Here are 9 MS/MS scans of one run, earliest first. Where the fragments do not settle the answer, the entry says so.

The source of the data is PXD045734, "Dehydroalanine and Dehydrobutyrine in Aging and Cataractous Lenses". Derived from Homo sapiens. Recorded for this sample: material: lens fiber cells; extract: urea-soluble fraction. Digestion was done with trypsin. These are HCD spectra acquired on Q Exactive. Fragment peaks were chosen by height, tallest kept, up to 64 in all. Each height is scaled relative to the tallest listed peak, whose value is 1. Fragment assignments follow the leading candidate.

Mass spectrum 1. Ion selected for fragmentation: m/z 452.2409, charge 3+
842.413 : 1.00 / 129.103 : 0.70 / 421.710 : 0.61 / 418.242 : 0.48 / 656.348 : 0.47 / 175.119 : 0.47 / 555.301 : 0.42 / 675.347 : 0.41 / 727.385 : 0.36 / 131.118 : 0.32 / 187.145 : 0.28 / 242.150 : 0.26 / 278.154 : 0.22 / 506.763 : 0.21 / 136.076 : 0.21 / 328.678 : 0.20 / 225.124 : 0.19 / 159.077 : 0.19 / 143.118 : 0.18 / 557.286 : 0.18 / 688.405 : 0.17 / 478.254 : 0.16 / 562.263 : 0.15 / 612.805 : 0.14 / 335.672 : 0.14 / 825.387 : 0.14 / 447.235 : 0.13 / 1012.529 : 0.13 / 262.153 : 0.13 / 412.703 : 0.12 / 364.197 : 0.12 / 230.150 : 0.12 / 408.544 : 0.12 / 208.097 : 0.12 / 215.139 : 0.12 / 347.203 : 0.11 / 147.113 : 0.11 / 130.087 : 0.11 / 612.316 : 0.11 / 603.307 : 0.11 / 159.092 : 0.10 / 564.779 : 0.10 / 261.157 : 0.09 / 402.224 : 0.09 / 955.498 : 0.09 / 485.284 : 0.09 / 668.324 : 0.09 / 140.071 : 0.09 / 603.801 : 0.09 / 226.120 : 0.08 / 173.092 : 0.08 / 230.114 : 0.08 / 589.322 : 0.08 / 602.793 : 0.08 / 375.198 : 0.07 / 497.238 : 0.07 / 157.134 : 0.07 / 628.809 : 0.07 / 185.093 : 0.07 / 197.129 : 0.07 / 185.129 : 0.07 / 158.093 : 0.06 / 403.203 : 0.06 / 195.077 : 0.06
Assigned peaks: nothing assigned
Proposed peptide: no peptide assigned

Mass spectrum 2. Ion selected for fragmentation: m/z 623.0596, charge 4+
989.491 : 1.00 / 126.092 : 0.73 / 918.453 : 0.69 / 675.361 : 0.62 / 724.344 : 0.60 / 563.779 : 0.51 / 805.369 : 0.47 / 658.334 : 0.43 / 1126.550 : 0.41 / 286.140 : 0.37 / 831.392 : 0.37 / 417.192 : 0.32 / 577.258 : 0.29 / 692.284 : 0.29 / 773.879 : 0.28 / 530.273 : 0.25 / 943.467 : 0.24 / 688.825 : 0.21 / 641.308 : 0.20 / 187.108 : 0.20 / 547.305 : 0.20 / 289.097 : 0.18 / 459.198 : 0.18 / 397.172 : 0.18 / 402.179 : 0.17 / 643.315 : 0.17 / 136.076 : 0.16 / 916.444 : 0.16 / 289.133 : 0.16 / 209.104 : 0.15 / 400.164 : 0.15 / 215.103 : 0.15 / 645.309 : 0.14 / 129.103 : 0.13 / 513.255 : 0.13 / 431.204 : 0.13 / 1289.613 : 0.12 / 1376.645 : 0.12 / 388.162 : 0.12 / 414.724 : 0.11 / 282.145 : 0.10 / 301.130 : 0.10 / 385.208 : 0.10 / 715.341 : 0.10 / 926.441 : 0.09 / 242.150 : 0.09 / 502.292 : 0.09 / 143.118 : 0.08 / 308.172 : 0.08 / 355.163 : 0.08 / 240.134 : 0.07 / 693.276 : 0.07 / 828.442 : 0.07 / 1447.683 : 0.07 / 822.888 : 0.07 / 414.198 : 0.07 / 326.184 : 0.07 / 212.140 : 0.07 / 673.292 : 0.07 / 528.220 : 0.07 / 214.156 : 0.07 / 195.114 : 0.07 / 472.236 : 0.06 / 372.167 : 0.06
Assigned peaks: y9 = 989.49 | imm K(ac)-NH3 = 126.09 | y8 = 918.45 | y13++ = 724.34 | y10++ = 563.78 | y7 = 805.37 | b5 = 658.33 | y10 = 1126.55 | int K(+42.01)D = 286.14 | y15++ = 831.39 | b3 = 417.19 | y5 = 577.26 | y6 = 692.28 | y14++ = 773.88 | b4 = 530.27 | b7 = 943.47 | y12++ = 688.83 | b5-NH3 = 641.31 | int DV-CO = 187.11 | int C(+57.02)Q = 289.10 | int ASYH = 459.20 | int C(+57.02)QL = 402.18 | imm Y = 136.08 | y16++ = 916.44 | b2 = 289.13 | int HA = 209.10 | b3-NH3 = 400.16 | int DV = 215.10 | y11++ = 645.31 | y11 = 1289.61 | y12 = 1376.65 | int SYH = 388.16 | b6++ = 414.72 | int YH = 301.13 | int K(+42.01)DV = 385.21 | y13-H2O++ = 715.34 | b7-NH3 = 926.44 | int QL = 242.15 | imm K(ac) = 143.12 | b6 = 828.44 | y13 = 1447.68 | int QK(+42.01)D = 414.20 | int QL-CO = 214.16 | b7++ = 472.24 | int YHA = 372.17
Proposed peptide: KC(+57.02)QLQK(+42.01)DVASYHALLDREESG
Confidence: 0.99
Other possibilities: none
PTMs: carbamidomethylation on C2 and acetylation on K6
Formula: C105H169N31O37S
Order not fixed by the main ion series: K1-C2, R17-G21

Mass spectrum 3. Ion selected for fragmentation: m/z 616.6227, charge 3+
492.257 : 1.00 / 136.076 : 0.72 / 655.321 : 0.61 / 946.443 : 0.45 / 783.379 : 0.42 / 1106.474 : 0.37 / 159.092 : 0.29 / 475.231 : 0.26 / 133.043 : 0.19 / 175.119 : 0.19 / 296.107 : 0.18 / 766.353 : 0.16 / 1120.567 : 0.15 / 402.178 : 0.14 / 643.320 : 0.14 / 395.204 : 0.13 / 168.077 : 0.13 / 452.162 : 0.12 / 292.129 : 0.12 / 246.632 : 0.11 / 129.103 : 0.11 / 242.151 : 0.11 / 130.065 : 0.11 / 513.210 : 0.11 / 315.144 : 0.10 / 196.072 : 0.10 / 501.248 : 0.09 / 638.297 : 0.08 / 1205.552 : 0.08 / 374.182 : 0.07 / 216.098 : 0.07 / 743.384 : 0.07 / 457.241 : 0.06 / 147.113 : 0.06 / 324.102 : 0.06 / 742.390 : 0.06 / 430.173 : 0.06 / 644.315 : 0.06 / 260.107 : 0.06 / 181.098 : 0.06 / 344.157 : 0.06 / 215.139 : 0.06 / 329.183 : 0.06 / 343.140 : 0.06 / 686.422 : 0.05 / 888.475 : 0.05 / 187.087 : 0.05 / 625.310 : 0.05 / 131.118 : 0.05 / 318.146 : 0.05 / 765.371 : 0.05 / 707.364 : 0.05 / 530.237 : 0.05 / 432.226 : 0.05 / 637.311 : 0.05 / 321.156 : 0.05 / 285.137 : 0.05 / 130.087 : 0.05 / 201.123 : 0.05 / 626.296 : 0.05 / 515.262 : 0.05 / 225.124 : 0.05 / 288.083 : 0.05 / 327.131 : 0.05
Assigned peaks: y4 = 492.26 | imm Y = 136.08 | y5 = 655.32 | y7 = 946.44 | y6 = 783.38 | y8 = 1106.47 | imm W = 159.09 | y4-NH3 = 475.23 | imm C(cam) = 133.04 | y1 = 175.12 | int C(+57.02)Y-CO = 296.11 | y6-NH3 = 766.35 | int SGAW = 402.18 | b6 = 643.32 | y3 = 395.20 | int C(+57.02)YQ = 452.16 | int YQ = 292.13 | y4++ = 246.63 | b2 = 242.15 | int GAW = 315.14 | y5-NH3 = 638.30 | y9 = 1205.55 | int QS = 216.10 | b5 = 457.24 | int C(+57.02)Y = 324.10 | b7 = 742.39 | int VC(+57.02) = 260.11 | int QSGA = 344.16 | b3 = 329.18 | b6-H2O = 625.31 | int YPG = 318.15 | y2-NH3 = 321.16 | b6-NH3 = 626.30 | b2-NH3 = 225.12
Proposed peptide: IQSGAWVC(+57.02)YQYPGYR
Confidence: 0.99
Other possibilities: none
PTMs: carbamidomethylation on C8
Formula: C85H118N22O23S
Order not fixed by the main ion series: I1-Q2, G4-A5, G13-Y14

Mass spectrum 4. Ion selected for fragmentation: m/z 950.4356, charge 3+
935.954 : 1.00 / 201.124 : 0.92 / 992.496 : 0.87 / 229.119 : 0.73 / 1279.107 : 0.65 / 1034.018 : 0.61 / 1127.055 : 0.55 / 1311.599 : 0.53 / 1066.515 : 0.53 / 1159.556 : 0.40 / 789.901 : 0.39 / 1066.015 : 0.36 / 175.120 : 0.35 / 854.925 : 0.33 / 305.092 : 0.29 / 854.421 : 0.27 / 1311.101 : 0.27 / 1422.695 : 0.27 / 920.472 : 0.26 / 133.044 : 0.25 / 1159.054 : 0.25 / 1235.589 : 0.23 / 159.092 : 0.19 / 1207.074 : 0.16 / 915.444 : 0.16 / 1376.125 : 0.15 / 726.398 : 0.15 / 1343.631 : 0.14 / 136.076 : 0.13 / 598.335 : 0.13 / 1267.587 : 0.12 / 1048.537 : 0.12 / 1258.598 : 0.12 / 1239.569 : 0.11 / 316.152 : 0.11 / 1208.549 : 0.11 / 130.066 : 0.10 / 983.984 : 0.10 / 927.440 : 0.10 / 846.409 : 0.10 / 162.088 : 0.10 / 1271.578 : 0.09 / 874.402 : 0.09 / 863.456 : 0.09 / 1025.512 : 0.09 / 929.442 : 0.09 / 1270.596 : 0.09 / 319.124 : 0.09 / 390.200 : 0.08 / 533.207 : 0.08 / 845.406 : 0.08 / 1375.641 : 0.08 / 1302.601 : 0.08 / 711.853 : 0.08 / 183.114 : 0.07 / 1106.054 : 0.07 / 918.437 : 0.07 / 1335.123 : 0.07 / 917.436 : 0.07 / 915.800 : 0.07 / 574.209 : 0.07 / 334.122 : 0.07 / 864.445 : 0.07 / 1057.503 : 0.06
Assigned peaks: y14++ = 935.95 | a2 = 201.12 | y15++ = 992.50 | b2 = 229.12 | y20-CH4SO++ = 1279.11 | y16-CH4SO++ = 1034.02 | y17-CH4SO++ = 1127.06 | y20++ iso1 = 1311.60 | y16++ iso1 = 1066.52 | y17++ iso1 = 1159.56 | y12++ = 789.90 | y16++ = 1066.02 | y1 = 175.12 | y13++ iso1 = 854.93 | int SGC(+57.02) = 305.09 | y13++ = 854.42 | y20++ = 1311.10 | y11 = 1422.70 | y7 = 920.47 | imm C(cam) = 133.04 | y17++ = 1159.05 | y19-CH4SO++ = 1235.59 | imm W = 159.09 | y5 = 726.40 | imm Y = 136.08 | y4 = 598.34 | y19++ = 1267.59 | y8 = 1048.54 | b3 = 316.15 | y15-NH3++ = 983.98 | y14-NH3++ = 927.44 | y20+++ = 874.40 | y6 = 863.46 | b5 = 533.21 | y20-NH3++ = 1302.60 | y11++ = 711.85 | int WM(+15.99) = 334.12 | y16-NH3++ = 1057.50
Proposed peptide: VESGC(+57.02)WM(+15.99)IYERPNYQGHQYFLR
Confidence: 0.99
Other possibilities: none
PTMs: carbamidomethylation on C5 and oxidation on M7
Formula: C128H181N35O36S2
Order not fixed by the main ion series: V1-E2, G4-C5, P12-Y14, Y19-L21

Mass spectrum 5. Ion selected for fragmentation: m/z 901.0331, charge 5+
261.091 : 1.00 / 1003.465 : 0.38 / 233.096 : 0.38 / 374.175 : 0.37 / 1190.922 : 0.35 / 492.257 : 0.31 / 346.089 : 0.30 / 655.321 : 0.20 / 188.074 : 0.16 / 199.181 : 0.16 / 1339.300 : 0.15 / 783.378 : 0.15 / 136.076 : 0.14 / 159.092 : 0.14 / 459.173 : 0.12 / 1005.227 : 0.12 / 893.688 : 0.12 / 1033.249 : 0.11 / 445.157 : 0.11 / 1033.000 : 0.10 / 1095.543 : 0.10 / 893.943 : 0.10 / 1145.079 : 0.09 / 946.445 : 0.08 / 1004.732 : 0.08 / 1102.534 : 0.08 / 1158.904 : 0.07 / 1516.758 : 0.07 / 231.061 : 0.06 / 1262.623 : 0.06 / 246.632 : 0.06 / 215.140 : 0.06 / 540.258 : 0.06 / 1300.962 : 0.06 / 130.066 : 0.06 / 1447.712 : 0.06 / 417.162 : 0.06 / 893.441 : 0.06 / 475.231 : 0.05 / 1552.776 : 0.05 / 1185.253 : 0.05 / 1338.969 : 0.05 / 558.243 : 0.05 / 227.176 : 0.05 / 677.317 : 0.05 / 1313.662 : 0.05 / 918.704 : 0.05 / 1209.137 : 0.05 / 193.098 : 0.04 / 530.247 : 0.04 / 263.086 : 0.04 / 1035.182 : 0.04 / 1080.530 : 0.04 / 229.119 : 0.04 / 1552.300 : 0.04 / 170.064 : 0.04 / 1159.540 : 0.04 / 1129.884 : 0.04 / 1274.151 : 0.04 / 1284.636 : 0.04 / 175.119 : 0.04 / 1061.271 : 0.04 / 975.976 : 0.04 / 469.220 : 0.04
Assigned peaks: b2 = 261.09 | y8 = 1003.47 | a2 = 233.10 | b3 = 374.18 | y31+++ = 1190.92 | y4 = 492.26 | int DDD = 346.09 | y5 = 655.32 | int II-CO = 199.18 | y35+++ iso1 = 1339.30 | y6 = 783.38 | imm Y = 136.08 | imm W = 159.09 | int IDDD = 459.17 | int DDDV = 445.16 | y19++ = 1095.54 | y20++ = 1145.08 | y7 = 946.45 | y9 = 1102.53 | int DD = 231.06 | y4++ = 246.63 | int PSFHA = 540.26 | y25++ = 1447.71 | y4-NH3 = 475.23 | y35+++ = 1338.97 | int II = 227.18 | int PSFHAH = 677.32 | y28+++ = 1080.53 | int ID = 229.12 | y1 = 175.12 | int PSFH = 469.22
Proposed peptide: MEIIDDDVPSFHAHGYQEKVSSVRVQSGTWVGYQYPGYR
Confidence: 0.90
Other possibilities: none
PTMs: none
Formula: C202H294N54O62S
Order not fixed by the main ion series: M1-E2, D5-V8, P9-F11, H12-H14, G15-K19, S21-W30, P36-Y38

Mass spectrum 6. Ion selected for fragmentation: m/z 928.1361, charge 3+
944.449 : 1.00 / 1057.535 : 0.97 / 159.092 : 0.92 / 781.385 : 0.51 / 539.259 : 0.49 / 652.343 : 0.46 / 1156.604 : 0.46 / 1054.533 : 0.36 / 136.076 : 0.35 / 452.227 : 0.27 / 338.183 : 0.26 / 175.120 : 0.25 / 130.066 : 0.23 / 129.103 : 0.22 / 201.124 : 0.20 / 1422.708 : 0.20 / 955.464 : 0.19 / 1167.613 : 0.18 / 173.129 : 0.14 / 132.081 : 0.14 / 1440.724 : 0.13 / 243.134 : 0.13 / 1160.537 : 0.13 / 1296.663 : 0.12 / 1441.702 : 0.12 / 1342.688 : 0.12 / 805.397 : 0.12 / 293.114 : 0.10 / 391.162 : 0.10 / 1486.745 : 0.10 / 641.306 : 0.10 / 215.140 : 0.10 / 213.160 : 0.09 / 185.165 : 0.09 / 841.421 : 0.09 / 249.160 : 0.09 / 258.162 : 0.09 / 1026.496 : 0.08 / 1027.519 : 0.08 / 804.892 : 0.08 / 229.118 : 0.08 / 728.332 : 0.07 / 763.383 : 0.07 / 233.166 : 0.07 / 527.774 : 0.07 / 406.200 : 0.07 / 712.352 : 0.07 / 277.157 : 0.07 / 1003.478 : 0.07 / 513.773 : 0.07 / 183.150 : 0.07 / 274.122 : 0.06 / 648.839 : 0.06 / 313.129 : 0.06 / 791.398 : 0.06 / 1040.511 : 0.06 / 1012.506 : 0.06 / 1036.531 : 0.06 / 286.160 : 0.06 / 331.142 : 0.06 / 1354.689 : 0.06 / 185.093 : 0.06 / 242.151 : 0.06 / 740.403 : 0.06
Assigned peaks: y7 = 944.45 | y8 = 1057.54 | imm W = 159.09 | y6 = 781.39 | y4 = 539.26 | y5 = 652.34 | y9 = 1156.60 | b9 = 1054.53 | imm Y = 136.08 | y3 = 452.23 | y2 = 338.18 | y1 = 175.12 | int SL = 201.12 | b13-H2O = 1422.71 | b8 = 955.46 | b10 = 1167.61 | int SL-CO = 173.13 | b13 = 1440.72 | int EI = 243.13 | b11 = 1296.66 | y10 = 1342.69 | b14-NH3++ = 805.40 | int YE = 293.11 | b3 = 391.16 | y12 = 1486.75 | b5 = 641.31 | int EI-CO = 215.14 | int VL = 213.16 | int VL-CO = 185.17 | b7 = 841.42 | int LY-CO = 249.16 | b14-H2O++ = 804.89 | b6 = 728.33 | y6-H2O = 763.38 | b9++ = 527.77 | int LYE = 406.20 | b13-NH3++ = 712.35 | int LY = 277.16 | b11++ = 648.84 | int GSW-H2O = 313.13 | y8-NH3 = 1040.51 | b9-H2O = 1036.53 | int GSW = 331.14
Proposed peptide: FNEIHSLNVLEGSWVLYELSNYR
Confidence: 0.99
Other possibilities: none
PTMs: none
Formula: C128H188N32O38
Order not fixed by the main ion series: F1-E3, I4-H5, G12-S13

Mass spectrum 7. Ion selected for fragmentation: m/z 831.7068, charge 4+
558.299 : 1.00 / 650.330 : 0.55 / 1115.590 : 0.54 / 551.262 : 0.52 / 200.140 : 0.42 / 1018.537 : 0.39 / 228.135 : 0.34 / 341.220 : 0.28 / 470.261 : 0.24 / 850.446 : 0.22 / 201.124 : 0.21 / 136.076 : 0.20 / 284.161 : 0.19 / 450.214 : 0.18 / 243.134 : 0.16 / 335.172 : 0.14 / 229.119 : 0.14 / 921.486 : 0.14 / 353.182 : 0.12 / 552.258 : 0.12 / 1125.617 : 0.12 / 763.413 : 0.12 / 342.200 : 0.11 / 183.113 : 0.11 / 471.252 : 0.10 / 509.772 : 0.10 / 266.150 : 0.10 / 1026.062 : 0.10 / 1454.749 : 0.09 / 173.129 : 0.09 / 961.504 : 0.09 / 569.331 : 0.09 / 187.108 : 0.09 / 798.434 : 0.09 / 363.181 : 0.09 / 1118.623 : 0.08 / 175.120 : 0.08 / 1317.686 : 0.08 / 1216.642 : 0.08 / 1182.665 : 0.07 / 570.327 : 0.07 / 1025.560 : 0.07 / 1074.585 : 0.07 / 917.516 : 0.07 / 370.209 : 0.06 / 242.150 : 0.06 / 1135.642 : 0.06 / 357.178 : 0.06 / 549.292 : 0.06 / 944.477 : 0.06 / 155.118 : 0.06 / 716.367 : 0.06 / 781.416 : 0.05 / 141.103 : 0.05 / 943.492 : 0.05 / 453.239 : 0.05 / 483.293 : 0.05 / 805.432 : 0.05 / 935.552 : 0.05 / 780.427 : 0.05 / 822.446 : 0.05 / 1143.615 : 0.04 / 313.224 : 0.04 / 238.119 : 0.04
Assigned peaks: y11++ = 558.30 | y6 = 650.33 | y11 = 1115.59 | y5 = 551.26 | a2 = 200.14 | y10 = 1018.54 | b2 = 228.14 | b3 = 341.22 | b4 = 470.26 | y8 = 850.45 | int IS = 201.12 | imm Y = 136.08 | y4 = 450.21 | int LE = 243.13 | int EV = 229.12 | y9 = 921.49 | int PPAS = 353.18 | y21++ = 1125.62 | y7 = 763.41 | int LEV = 342.20 | int IS-H2O = 183.11 | y10++ = 509.77 | int PPA = 266.15 | y19++ iso1 = 1026.06 | y14 = 1454.75 | int IS-CO = 173.13 | b8 = 961.50 | b5 = 569.33 | b7 = 798.43 | y3 = 363.18 | y1 = 175.12 | y13 = 1317.69 | y12 = 1216.64 | y19++ = 1025.56 | b9 = 1074.59 | int LQQ = 370.21 | int LQ = 242.15 | int EVQ = 357.18 | y11-H2O++ = 549.29 | b8-NH3 = 944.48 | b7-NH3 = 781.42 | b8-H2O = 943.49 | b4-NH3 = 453.24 | int ILQQ = 483.29 | b7-H2O = 780.43 | b10-H2O = 1143.62 | a3 = 313.22
Proposed peptide: NLLEVQTYISILQQIIHTTPPASIVTSGMR
Confidence: 0.99
Other possibilities: none
PTMs: none
Formula: C148H247N39O45S
Order not fixed by the main ion series: N1-L2, Q6-T7, S10-I11, L12-I16, G28-M29

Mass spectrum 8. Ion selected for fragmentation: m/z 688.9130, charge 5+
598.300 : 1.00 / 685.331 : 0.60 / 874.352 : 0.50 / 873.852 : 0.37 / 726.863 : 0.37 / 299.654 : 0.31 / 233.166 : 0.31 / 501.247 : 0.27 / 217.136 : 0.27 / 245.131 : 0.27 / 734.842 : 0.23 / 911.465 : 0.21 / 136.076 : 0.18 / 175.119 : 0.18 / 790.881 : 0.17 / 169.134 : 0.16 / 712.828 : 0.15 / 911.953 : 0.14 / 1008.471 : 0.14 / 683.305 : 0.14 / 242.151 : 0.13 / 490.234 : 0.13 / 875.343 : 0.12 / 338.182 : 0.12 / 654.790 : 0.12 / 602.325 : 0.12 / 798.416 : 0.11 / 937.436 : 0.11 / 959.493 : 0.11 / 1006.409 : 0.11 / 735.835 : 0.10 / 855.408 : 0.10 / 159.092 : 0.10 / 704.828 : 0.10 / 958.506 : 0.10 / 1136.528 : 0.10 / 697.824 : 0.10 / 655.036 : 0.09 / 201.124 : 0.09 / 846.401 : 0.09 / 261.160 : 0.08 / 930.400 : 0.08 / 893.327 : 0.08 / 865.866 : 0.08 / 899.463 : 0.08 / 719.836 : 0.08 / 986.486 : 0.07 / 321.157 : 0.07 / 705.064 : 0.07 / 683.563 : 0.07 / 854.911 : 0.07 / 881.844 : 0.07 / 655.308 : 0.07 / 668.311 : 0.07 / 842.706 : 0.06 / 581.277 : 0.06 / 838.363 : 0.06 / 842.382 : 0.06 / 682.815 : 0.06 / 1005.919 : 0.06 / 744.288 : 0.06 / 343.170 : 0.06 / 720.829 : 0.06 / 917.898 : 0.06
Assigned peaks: nothing assigned
Proposed peptide: no confident match

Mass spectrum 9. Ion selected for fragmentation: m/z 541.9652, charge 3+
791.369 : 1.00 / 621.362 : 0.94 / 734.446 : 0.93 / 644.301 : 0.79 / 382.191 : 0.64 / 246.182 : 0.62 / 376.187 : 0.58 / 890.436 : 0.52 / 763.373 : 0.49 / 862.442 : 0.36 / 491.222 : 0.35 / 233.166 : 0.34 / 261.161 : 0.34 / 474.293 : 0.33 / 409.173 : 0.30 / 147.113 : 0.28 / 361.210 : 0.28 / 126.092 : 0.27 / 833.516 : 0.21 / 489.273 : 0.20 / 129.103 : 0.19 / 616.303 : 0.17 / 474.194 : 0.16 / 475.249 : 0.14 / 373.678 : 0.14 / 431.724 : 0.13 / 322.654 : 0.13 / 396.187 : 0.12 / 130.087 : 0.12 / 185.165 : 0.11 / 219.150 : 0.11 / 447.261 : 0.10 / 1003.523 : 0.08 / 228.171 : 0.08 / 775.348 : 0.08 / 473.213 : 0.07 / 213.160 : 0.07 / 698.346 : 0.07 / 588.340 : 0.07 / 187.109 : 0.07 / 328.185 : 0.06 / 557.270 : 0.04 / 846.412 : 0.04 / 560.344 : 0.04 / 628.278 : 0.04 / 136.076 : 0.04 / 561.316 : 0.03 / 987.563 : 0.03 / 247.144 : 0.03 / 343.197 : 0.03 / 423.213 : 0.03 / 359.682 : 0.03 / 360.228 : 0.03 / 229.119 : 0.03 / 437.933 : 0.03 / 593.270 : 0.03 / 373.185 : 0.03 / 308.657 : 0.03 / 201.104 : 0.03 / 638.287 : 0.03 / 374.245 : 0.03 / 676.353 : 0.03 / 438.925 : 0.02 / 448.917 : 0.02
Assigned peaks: b6 = 791.37 | y5 = 621.36 | y6 = 734.45 | b5 = 644.30 | y2 = 246.18 | int FLD = 376.19 | b7 = 890.44 | a6 = 763.37 | a7 = 862.44 | int IF-CO = 233.17 | int IF = 261.16 | y4 = 474.29 | y1 = 147.11 | y3 = 361.21 | imm K(ac)-NH3 = 126.09 | y7 = 833.52 | int IFLD = 489.27 | y1-H2O = 129.10 | a5 = 616.30 | b4 = 474.19 | b5++ = 322.65 | b6++ = 396.19 | y1-NH3 = 130.09 | int VI-CO = 185.17 | int FV-CO = 219.15 | b8 = 1003.52 | y2-H2O = 228.17 | int VI = 213.16 | int LDV = 328.19 | int DRDK(+42.01) = 557.27 | int FV = 247.14 | y3-H2O = 343.20 | int FVI = 360.23 | int LD = 229.12 | int IFL = 374.25
Proposed peptide: SDRDK(+42.01)FVIFLDVK
Confidence: 0.99
Other possibilities: none
PTMs: acetylation on K5
Formula: C75H118N18O22
Order not fixed by the main ion series: S1-D4